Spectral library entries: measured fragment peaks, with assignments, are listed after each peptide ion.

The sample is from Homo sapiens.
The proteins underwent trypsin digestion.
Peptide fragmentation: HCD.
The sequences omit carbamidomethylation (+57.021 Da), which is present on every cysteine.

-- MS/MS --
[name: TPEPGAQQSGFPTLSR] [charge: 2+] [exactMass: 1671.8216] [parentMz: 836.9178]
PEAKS
673.345 ; intensité 100.0 = y13²⁺
573.334 ; intensité 73.2 = y5
864.455 ; intensité 53.8 = y8
1345.682 ; intensité 48.7 = y13
777.425 ; intensité 36.7 = y7
992.510 ; intensité 35.6 = y9
1120.568 ; intensité 26.2 = y10
354.175 ; intensité 25.6 = internal PGAQ
199.107 ; intensité 24.5 = b2
171.112 ; intensité 18.6 = a2
1248.614 ; intensité 15.8
975.496 ; intensité 15.5 = y9-NH3
309.155 ; intensité 15.5
664.838 ; intensité 14.5 = y13-NH3²⁺
155.081 ; intensité 13.6 = internal PG
226.118 ; intensité 13.3 = internal PGA
1249.635 ; intensité 12.0
337.149 ; intensité 11.6
328.149 ; intensité 11.4 = b3
310.140 ; intensité 11.2 = b3-H2O
720.401 ; intensité 11.1 = y6
262.150 ; intensité 10.8 = y2
465.209 ; intensité 10.2
1474.717 ; intensité 9.7 = y14
482.233 ; intensité 9.4 = internal PGAQQ
974.503 ; intensité 9.4 = y9-H2O
175.119 ; intensité 9.3 = y1
1192.615 ; intensité 9.0 = y11 iso1
1103.548 ; intensité 8.2 = y10-NH3
209.091 ; intensité 8.0 = internal PE-H2O
976.479 ; intensité 8.0
266.111 ; intensité 7.9
375.235 ; intensité 7.7 = y3
664.335 ; intensité 7.6 = y13-H2O²⁺
1191.612 ; intensité 7.5 = y11
257.124 ; intensité 7.4 = internal QQ
227.101 ; intensité 7.1 = internal PE
292.128 ; intensité 4.6 = internal SGF
238.119 ; intensité 4.5
181.097 ; intensité 4.4 = b2-H2O
433.325 ; intensité 4.3
1102.562 ; intensité 3.9 = y10-H2O
593.265 ; intensité 3.5
243.144 ; intensité 3.5
779.413 ; intensité 3.5
773.362 ; intensité 3.2
535.248 ; intensité 3.1 = b6-H2O
786.893 ; intensité 2.9
556.309 ; intensité 2.6 = y5-NH3
464.211 ; intensité 2.5 = b5-H2O
520.204 ; intensité 2.5
846.461 ; intensité 2.4
755.339 ; intensité 2.4
591.246 ; intensité 2.4
737.877 ; intensité 2.4
158.093 ; intensité 2.4 = y1-NH3
998.528 ; intensité 2.3
551.259 ; intensité 2.2
552.255 ; intensité 2.0
371.445 ; intensité 2.0
371.201 ; intensité 1.9
278.962 ; intensité 1.8
127.087 ; intensité 1.8 = internal PG-CO
321.714 ; intensité 1.8
How sure: high